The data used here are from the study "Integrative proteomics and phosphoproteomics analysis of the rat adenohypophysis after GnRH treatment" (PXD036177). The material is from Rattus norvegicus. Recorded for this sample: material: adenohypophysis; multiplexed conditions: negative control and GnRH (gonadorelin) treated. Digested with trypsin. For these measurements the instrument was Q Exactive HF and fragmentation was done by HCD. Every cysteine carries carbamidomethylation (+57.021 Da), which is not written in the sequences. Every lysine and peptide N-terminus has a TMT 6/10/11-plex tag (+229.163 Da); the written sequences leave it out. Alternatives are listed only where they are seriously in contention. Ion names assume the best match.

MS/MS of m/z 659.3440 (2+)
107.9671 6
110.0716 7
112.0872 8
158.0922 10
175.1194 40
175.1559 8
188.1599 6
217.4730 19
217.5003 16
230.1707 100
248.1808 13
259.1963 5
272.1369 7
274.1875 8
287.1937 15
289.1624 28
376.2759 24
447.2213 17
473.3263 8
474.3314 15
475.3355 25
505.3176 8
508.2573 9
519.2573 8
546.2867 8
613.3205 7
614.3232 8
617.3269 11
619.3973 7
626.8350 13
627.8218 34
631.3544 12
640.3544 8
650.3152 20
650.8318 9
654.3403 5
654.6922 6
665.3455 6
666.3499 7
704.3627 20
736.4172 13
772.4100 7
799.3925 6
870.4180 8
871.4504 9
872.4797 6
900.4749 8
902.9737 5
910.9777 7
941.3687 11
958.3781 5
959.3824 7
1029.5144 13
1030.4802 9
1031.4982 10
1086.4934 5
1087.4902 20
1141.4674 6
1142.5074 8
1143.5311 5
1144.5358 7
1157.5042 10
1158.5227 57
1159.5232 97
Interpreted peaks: Imm-R-NH3 (112.0872), y1-NH3 (158.0922), y1 (175.1194), intact tag (230.1707), a1 (259.1963), y3-NH3 (272.1369), b1 (287.1937), y3 (289.1624), b2 (447.2213), b3 (546.2867), y6 (614.3232), b4 (617.3269), precursor-NH3^2 (650.8318), b5 (704.3627), y8 (772.4100), y9 (871.4504), a7 (872.4797), b7 (900.4749), b8 (1029.5144), y10 (1031.4982)
Assignment: GCVASPVEGGR
Est. probability: 99%
Calculated mass: 1316.6710 Da; Error: +1.9 ppm; Explained intensity: 37%; Bond coverage: 8 of 10; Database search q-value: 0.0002; Source protein: Synaptopodin-2 (Synpo2, D4A702); Measured neutral mass: 1316.673 Da